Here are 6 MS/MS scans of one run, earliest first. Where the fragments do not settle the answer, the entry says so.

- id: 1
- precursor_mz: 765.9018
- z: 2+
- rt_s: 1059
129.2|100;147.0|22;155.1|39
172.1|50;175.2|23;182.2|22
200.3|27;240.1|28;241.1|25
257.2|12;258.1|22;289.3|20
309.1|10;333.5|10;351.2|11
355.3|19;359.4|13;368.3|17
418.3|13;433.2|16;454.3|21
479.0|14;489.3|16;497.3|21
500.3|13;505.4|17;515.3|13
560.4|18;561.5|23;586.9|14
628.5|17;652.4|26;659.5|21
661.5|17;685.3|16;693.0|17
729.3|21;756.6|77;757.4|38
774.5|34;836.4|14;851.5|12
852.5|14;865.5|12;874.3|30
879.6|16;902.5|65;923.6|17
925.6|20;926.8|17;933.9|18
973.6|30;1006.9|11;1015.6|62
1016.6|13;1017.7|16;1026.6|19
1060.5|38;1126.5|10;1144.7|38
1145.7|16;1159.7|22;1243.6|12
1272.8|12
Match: EQKELQDVGQSLR at M+1, probability 99%
Explained intensity: 32% | Protein: Spindle assembly abnormal protein 6 homolog (SASS6, Q6UVJ0) | Position in protein: 425-437 | Precursor neutral mass: 1529.789 Da (M+1 peak)
Assigned peaks:
y1 175.2
b2-H2O 240.1
b2 258.1
b3-H2O 368.3
b4-H2O 497.3
b4 515.3
y5 560.4
y6 659.5
prec-H2O(2+) 756.6
y7 774.5
y8 902.5
y9 1015.6
y9 M+1 1016.6
y10 1144.7
y10 M+1 1145.7
y11 1272.8

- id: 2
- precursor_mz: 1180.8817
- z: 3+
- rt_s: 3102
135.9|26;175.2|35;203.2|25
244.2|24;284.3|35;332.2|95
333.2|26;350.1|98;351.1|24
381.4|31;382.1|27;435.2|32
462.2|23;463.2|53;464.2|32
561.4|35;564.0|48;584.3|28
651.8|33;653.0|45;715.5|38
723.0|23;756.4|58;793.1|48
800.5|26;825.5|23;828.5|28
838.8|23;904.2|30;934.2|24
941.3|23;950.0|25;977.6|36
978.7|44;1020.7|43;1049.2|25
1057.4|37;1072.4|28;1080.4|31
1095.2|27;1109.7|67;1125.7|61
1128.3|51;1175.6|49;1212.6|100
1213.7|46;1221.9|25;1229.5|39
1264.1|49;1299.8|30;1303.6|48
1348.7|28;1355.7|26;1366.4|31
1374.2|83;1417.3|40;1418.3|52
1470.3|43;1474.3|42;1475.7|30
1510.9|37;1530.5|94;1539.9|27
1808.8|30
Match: DSFIENSSSNCTSGSSKPNSPSISPSILSNTEHK at M+2, probability 85%; or something unlisted, probability 15%
Protein: Ataxin-2 (ATXN2, Q99700) | Position in protein: 842-875 | Precursor neutral mass: 3539.623 Da (M+2 peak)
Assigned peaks:
a2 175.2
b2 203.2
y2 284.3
b3 350.1
b3 M+1 351.1
b4 463.2
y6 715.5
y21(3+) 723.0
b7 793.1
y7 828.5
y17(2+) 904.2
y8 941.3
y10 1125.7
y11 1212.6
y11 M+1 1213.7
y24(2+) 1229.5
b26(2+) 1299.8
y28(2+) 1417.3
y29(2+) 1474.3

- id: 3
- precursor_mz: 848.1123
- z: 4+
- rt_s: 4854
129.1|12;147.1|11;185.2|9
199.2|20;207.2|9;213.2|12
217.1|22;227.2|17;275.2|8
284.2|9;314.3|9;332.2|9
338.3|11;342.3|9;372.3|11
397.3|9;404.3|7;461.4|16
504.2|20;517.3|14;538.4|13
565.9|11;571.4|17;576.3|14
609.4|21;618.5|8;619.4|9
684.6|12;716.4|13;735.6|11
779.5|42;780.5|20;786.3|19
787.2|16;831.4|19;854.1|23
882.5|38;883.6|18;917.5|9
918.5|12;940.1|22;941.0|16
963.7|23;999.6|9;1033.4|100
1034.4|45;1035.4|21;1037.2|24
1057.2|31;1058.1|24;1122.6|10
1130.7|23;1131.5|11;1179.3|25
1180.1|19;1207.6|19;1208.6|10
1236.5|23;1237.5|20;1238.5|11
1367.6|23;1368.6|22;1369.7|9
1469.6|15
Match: not identified
Precursor neutral mass: 3388.420 Da

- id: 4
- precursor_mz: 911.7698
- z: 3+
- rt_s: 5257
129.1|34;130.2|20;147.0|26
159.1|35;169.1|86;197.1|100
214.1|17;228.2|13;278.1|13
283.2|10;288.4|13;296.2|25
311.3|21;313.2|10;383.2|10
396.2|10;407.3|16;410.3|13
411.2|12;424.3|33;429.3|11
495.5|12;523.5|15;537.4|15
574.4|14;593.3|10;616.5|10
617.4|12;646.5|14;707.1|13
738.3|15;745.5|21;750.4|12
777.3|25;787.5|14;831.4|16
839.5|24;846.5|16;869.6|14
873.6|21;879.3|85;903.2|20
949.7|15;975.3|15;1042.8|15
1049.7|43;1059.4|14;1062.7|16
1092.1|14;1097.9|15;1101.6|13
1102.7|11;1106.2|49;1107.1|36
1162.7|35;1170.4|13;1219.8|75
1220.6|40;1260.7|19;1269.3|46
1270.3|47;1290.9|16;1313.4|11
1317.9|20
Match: VPVNLLNSPD[-18.0106]CDVKTDDSVVPCFM[+15.9949]K, probability 20%; or VPVNLLNS[-18.0106]PDCDVKTDDSVVPCFM[+15.9949]K, probability 10%; or something unlisted, probability 70%
Precursor neutral mass: 2732.288 Da
Assigned peaks for the leading candidate:
y1-H2O 129.1
y1 147.0
a2 169.1
b2 197.1
b3-H2O 278.1
b3 296.2
b4 410.3
b5 523.5
b12-H2O(2+) 616.5
b7 750.4
y7 839.5
y19(2+) 1049.7
y20(2+) 1106.2
y21(2+) 1162.7
y22(2+) 1219.8
y23(2+) 1269.3
y24(2+) 1317.9

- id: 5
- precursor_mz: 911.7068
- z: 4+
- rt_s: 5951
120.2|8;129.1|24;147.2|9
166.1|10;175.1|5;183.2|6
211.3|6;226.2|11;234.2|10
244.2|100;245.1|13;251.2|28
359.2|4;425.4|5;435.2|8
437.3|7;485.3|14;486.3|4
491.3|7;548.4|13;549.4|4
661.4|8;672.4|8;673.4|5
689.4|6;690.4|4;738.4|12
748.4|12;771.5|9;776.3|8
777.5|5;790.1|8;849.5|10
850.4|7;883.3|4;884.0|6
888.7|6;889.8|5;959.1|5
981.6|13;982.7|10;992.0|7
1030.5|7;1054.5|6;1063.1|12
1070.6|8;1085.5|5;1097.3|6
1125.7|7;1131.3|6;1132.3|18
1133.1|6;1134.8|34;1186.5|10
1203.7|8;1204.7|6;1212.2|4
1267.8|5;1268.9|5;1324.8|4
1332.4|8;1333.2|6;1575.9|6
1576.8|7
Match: IHWWENVYGFD[-18.0106]M[+15.9949]SCIKDVAIKEPLVDVVDPK, probability 10%; or IHWWE[-18.0106]NVYGFDM[+15.9949]SCIKDVAIKEPLVDVVDPK, probability 10%; or IHWWENVYGFDM[+15.9949]S[-18.0106]CIKDVAIKEPLVDVVDPK, probability 5%; or IHWWENVYGFDM[+15.9949]SCIKDVAIKE[-18.0106]PLVDVVDPK, probability 5%; or something unlisted, probability 70%
Precursor neutral mass: 3642.798 Da
Assigned peaks for the leading candidate:
immonium F 120.2
y1-H2O 129.1
y1 147.2
y2-H2O 226.2
b2-NH3 234.2
y2 244.2
b2 251.2
y3 359.2
b3 437.3
y9(2+) 491.3
y6 672.4
y7 771.5
b6-NH3 849.5
y16(2+) 883.3
b14(2+) 884.0
y9 981.6
y9 M+1 982.7
b27(3+) 1063.1
y29(3+) 1132.3
b20(2+) 1203.7
b21(2+) 1267.8
b22(2+) 1332.4
b12 1576.8

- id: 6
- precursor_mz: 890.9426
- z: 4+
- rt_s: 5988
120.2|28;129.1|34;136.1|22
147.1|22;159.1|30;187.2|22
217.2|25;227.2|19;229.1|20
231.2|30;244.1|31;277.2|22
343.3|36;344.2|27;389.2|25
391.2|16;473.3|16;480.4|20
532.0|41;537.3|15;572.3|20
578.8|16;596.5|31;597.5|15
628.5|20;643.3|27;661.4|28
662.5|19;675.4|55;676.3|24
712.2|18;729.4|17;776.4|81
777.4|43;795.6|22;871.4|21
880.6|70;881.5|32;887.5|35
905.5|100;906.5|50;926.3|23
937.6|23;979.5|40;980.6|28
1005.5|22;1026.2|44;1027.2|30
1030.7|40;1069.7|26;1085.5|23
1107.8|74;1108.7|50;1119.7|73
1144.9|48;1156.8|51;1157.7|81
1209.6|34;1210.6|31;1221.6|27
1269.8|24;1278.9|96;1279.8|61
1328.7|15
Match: SASYKPVFVTEITDDLHFYVQDVETGTQLEK at M+1, probability 80%; or SASYKPVFVTEITDDLHFYVQ(+0.98)DVETGTQLEK, probability 5%; or something unlisted, probability 15%
Protein: Staphylococcal nuclease domain-containing protein 1 (SND1, Q7KZF4) | Position in protein: 679-709 | Precursor neutral mass: 3559.741 Da (M+1 peak)
Assigned peaks for the leading candidate:
immonium F 120.2
y1-H2O 129.1
immonium Y 136.1
y1 147.1
b2 159.1
y3 389.2
b4-H2O 391.2
b5 537.3
y6 675.4
y6 M+1 676.3
y7 776.4
y7 M+1 777.4
b8 880.6
b8 M+1 881.5
y8 905.5
y8 M+1 906.5
b9 979.5
b9 M+1 980.6
b18(2+) 1026.2
b19(2+) 1107.8
y10 or y19(2+) 1119.7
b11 1209.6
b11 M+1 1210.6
b21(2+) 1221.6
b22-H2O(2+) 1269.8
b22(2+) 1278.9

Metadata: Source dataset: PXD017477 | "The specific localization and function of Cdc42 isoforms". The sample is from Homo sapiens. GFP-Trap pull-down from transfected HEK cell lysates, on-bead trypsin/LysC digestion, C18 StageTip desalting; nanoLC C18 50 cm, 100 min gradient, Orbitrap Fusion with HCD and ion-trap MS/MS; Sequest HT/Proteome Discoverer search results (.msf). Conditions of this sample: strain: HEK; material: cell lysate; extract: GFP-Trap immunoprecipitation, on-bead trypsin/LysC digest; time: 2 days after transfection. The digestion used trypsin. Instrument: Orbitrap Fusion; fragmentation: HCD. Low-resolution MS/MS; allow 0.5 m/z on fragment masses.